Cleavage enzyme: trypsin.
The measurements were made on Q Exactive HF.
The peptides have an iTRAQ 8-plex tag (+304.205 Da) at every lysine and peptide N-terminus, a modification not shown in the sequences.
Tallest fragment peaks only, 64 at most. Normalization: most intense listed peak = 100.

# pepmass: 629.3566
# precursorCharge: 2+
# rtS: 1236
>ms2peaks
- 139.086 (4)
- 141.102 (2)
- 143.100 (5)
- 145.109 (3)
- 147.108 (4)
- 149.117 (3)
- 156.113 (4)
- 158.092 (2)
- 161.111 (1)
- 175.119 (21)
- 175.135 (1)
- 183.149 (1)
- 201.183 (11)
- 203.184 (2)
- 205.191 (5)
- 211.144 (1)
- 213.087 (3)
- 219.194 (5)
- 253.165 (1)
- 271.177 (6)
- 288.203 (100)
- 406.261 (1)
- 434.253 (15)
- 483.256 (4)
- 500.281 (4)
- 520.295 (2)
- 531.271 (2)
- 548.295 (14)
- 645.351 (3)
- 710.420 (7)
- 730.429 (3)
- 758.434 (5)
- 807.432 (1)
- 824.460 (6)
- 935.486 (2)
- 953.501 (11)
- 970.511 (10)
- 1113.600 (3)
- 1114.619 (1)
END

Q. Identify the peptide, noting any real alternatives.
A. ENPLPDIR, very high, 99%

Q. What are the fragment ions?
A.
158.092	y1-NH3
175.119	y1
183.149	int PL-CO
211.144	int PL
213.087	int PD
271.177	y2-NH3
288.203	y2
406.261	a1
434.253	b1
483.256	y4-NH3
500.281	y4
531.271	b2-NH3
548.295	b2
645.351	b3
710.420	y6
758.434	b4
807.432	y7-NH3
824.460	y7
970.511	b6

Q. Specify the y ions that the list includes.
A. y1, y2, y4, y6 and y7.

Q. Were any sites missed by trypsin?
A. No.

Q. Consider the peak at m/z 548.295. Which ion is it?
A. Peak m/z 548.295 -> b2: the first 2 residues (EN), charge 1+.